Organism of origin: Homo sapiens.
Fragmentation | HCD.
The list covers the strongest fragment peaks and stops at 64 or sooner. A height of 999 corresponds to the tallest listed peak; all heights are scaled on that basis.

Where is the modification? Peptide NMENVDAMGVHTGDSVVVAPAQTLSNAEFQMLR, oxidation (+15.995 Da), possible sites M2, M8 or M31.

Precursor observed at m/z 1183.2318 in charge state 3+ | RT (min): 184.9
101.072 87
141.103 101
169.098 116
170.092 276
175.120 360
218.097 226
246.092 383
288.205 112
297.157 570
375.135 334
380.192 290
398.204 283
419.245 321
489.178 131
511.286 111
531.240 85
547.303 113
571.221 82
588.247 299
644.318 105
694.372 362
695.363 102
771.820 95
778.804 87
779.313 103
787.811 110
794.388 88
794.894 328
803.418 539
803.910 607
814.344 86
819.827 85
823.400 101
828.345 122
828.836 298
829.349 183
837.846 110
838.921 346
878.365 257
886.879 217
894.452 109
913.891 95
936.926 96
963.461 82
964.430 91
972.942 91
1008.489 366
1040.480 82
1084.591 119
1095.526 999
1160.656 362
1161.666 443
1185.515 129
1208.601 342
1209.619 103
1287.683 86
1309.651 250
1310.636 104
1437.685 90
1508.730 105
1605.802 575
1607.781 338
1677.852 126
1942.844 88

NMENVDAM[+15.9949]GVHTGDSVVVAPAQTLSNAEFQMLR, with M8 as the site. A modification at M8 accounts for b2 at 246.092, b3 at 375.135 and b5 at 588.247, whereas one at M2 does not. The observation of y14²⁺ at 803.418, y9 at 1095.526 and y14 at 1605.802 is consistent with M8 and inconsistent with M31.

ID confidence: confident, 99%
Peak labels: 175.120 y1; 288.205 y2; 419.245 y3; 547.303 y4; 694.372 y5; 823.400 y6; 894.452 y7; 1008.489 y8; 1095.526 y9; 1208.601 y10; 1309.651 y11; 1508.730 y13; 1605.802 y14; 803.418 y14²⁺; 838.921 y15²⁺; 246.092 b2; 375.135 b3; 489.178 b4; 588.247 b5; 787.811 b15²⁺; 886.879 b17²⁺; 1942.844 b19; 794.388 y14-H2O²⁺; 794.894 y14-NH3²⁺; 571.221 b5-NH3; 778.804 b15-H2O²⁺; 779.313 b15-NH3²⁺; 828.345 b16-H2O²⁺; 828.836 b16-NH3²⁺; 878.365 b17-NH3²⁺; 218.097 a2; 141.103 internal AP-CO; 169.098 internal AP; 297.157 internal PAQ; 398.204 internal PAQT; 511.286 internal PAQTL; 101.072 immonium Q